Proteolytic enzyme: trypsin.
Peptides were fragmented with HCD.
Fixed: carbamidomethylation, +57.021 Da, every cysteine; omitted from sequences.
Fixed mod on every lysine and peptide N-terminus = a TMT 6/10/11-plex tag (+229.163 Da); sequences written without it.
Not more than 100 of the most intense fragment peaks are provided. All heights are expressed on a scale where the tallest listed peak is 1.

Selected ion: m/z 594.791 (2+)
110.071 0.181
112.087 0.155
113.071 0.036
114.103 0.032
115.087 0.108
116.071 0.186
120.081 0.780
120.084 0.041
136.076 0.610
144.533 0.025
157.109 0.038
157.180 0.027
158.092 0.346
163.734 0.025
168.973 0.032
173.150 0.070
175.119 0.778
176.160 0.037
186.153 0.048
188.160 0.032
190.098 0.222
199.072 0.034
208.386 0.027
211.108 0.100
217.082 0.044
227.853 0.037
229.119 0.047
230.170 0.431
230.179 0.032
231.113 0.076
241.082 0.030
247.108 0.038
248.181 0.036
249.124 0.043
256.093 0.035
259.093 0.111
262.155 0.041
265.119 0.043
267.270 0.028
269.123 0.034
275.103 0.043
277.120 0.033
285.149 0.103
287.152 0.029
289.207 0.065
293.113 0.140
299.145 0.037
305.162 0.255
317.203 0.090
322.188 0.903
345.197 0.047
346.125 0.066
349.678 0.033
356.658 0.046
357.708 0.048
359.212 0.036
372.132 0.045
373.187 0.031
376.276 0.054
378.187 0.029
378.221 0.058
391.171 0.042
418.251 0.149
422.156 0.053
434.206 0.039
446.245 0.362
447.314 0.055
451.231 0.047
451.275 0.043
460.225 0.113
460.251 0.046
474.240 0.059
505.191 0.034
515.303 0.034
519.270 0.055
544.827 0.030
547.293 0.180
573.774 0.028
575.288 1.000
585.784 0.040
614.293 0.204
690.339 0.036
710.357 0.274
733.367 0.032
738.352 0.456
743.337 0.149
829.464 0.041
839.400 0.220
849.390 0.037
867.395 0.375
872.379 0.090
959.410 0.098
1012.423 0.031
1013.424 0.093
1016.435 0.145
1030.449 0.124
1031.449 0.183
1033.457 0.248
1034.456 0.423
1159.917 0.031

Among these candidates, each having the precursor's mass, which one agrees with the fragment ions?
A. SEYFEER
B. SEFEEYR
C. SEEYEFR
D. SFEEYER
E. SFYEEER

(C)
b and y ions with a match: 5 for A, 5 for B, 11 for C, 3 for D and 3 for E.

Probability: 99%
Peak labels: 575.288 = b3; 322.188 = y2; 120.081 = imm. F; 175.119 = y1; 136.076 = imm. Y; 738.352 = b4; 230.170 = tag ion; 867.395 = b5; 446.245 = b2; 158.092 = y1-NH3; 710.357 = a4; 305.162 = y2-NH3; 839.400 = a5; 614.293 = y4; 547.293 = a3; 112.087 = imm. R-NH3; 743.337 = y5; 418.251 = a2; 293.113 = internal EY; 259.093 = internal EE; 872.379 = y6; 317.203 = b1; 289.207 = a1; 422.156 = internal EEY; 451.231 = y3; 249.124 = internal EF-CO; 265.119 = internal EY-CO; 275.103 = internal EY-H2O; 585.784 = precursor-H2O 2+; 434.206 = y3-NH3; 157.109 = y1-H2O; 849.390 = b5-H2O; 277.120 = internal EF; 241.082 = internal EE-H2O